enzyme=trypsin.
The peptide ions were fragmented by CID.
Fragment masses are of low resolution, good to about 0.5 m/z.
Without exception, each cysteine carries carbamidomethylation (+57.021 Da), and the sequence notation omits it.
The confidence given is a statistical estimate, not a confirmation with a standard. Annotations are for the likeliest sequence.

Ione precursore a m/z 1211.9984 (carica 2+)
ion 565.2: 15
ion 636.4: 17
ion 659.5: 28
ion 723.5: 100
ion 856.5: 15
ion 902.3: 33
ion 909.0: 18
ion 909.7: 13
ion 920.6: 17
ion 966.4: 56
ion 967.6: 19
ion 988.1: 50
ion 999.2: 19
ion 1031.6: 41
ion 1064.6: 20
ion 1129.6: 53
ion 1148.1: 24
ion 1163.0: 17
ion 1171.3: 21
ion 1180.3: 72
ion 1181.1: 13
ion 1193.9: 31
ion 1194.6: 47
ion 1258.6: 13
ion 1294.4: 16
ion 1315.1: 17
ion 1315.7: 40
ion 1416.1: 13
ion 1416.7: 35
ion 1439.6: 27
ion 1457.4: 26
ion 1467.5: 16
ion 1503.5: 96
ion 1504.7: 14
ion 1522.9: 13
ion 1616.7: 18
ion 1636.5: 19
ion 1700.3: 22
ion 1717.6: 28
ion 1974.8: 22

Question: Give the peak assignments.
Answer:
y4: 565.2
y5: 636.4
y6: 723.5
y8: 966.4
y9: 1129.6
y10: 1258.6
y11: 1315.7
y12: 1416.7
y13: 1503.5
y14: 1616.7
y15: 1717.6
y17: 1974.8
y17^2: 988.1
y18^2: 1031.6
b8: 920.6
b12: 1294.4
b13: 1457.4
b8-18: 902.3
b13-18: 1439.6
y8 M+1: 967.6
y13 M+1: 1504.7

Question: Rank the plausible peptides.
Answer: M(ox)VDSPCTLSTGEYGWSANM(ox)ER, 0.99

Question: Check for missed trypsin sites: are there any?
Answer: No.

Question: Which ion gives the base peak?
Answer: Assignment for m/z 723.5: y6, i.e. the last 6 residues (SANMER), charge 1+.

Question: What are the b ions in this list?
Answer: b8, b12 and b13.